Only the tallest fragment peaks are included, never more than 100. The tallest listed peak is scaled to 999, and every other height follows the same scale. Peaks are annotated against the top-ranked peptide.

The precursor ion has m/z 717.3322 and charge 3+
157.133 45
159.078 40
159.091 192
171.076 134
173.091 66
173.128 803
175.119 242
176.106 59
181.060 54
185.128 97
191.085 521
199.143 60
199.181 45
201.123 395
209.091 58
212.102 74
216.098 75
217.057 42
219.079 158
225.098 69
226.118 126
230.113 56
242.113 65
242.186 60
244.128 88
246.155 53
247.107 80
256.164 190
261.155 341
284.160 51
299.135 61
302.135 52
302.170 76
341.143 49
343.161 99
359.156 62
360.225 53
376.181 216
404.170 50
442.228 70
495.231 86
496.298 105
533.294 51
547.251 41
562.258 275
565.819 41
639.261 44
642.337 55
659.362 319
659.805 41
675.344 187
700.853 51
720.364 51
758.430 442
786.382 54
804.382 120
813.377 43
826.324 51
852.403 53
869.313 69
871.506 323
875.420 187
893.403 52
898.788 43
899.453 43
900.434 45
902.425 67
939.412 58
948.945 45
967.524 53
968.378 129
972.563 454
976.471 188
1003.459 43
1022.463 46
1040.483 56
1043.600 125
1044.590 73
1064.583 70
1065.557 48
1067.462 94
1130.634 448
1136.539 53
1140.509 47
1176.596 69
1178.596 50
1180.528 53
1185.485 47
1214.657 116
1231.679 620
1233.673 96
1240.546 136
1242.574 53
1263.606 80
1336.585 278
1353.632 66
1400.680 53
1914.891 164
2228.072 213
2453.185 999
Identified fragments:
159.09 immonium W
191.09 a2
219.08 b2
244.13 y2-NH3
261.16 y2
284.16 internal-SLT-H2O
302.14 internal-TAE
302.17 internal-SLT
359.16 y3-NH3
376.18 y3
562.26 y4
675.34 y5
700.85 y12^2
786.38 y6-H2O
804.38 y6
875.42 y7
902.43 y16^2
976.47 y8
1176.60 y10
1263.61 y11
1400.68 y12
1914.89 y17-NH3
Call: SMQTSQSHSSLTAELWDNK
Match probability: 99%
Runners-up: -
Modifications: none
Molecular formula: C89H140N26O34S
Precursor error: +0.1 ppm
Intensity explained: 25%
Bond coverage: 12 of 18
Protein's organism: Rattus norvegicus
Order taken from the database: S1-M2, T4-S7, S10-L11, N18-K19

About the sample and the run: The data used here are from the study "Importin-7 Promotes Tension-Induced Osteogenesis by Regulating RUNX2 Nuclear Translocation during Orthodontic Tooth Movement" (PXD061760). The sample originates from Rattus norvegicus. Sample details: material: bone marrow mesenchymal stem cells (lysate); pull-down: anti-IPO7 antibody; extract: immunoprecipitate. The protease here was trypsin. The instrument was Q Exactive. Charge deconvolution was applied to those fragments whose charge was readable.